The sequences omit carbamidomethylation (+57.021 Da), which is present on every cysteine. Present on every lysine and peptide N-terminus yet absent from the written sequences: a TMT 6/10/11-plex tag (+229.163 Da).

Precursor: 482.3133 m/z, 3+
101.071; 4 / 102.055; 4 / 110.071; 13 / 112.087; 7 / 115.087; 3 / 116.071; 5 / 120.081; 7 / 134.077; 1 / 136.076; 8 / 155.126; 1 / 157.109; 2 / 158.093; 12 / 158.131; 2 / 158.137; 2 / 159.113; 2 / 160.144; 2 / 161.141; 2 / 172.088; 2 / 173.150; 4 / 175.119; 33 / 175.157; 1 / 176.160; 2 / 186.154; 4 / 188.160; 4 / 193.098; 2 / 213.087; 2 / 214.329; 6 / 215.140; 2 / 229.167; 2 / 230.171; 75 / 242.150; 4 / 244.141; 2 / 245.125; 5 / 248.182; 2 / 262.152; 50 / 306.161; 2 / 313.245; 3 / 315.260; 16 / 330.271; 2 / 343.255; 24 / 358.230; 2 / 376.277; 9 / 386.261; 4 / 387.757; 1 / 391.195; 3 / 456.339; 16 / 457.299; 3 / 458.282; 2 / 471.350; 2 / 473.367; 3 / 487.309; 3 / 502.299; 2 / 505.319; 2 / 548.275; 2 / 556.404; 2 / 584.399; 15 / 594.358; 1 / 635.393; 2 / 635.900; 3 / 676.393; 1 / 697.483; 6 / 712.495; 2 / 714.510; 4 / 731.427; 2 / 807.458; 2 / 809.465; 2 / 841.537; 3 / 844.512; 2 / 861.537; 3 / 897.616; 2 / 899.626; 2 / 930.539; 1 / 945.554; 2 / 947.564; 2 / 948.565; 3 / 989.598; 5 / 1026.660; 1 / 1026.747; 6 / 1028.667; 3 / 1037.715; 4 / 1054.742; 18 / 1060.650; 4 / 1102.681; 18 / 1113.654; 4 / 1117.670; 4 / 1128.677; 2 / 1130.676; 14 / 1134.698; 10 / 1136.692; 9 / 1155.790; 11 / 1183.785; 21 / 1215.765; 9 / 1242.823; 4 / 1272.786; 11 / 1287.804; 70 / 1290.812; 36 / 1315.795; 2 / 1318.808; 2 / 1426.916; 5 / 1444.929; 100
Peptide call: ILQLKESR
Confidence: high
PTMs: only the fixed ones | Calculated monoisotopic mass: 1443.9179 Da | Mass error: +0.1 ppm | Intensity explained: 57% | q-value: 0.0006 | From protein: Splicing factor 3B subunit 2 (SF3B2, Q13435) | Taxon: Homo sapiens | Precursor neutral mass: 1443.918 Da | Residues whose order the peaks leave open: none
Annotated peaks:
| m/z | ion |
|---|---|
| 1444.93 | precursor+ |
| 230.17 | tag ion |
| 262.15 | y2+ |
| 175.12 | y1+ |
| 343.26 | b1+ |
| 1183.79 | b6+ |
| 1102.68 | y7+ |
| 1054.74 | b5+ |
| 456.34 | b2+ |
| 315.26 | a1+ |
| 584.40 | b3+ |
| 158.09 | y1-NH3+ |
| 1155.79 | a6+ |
| 112.09 | imm. R-NH3 |
| 697.48 | b4+ |
| 1026.75 | a5+ |
| 989.60 | y6+ |
| 245.13 | y2-NH3+ |
| 101.07 | imm. Q |
| 102.06 | imm. E |
| 1037.72 | b5-NH3+ |
| 861.54 | y5+ |
| 391.20 | y3+ |
| 731.43 | y4-NH3+ |
| 844.51 | y5-NH3+ |
| 244.14 | y2-H2O+ |
| 556.40 | a3+ |
| 712.50 | int(LQLK) |
| 157.11 | y1-H2O+ |

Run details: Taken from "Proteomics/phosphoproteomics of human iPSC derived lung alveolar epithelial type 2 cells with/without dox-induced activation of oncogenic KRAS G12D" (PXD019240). Sample species: Homo sapiens. Cleavage enzyme: trypsin. The instrument used was Q Exactive HF-X. Processing: isotope clusters collapsed and converted to charge 1; other peaks left as measured.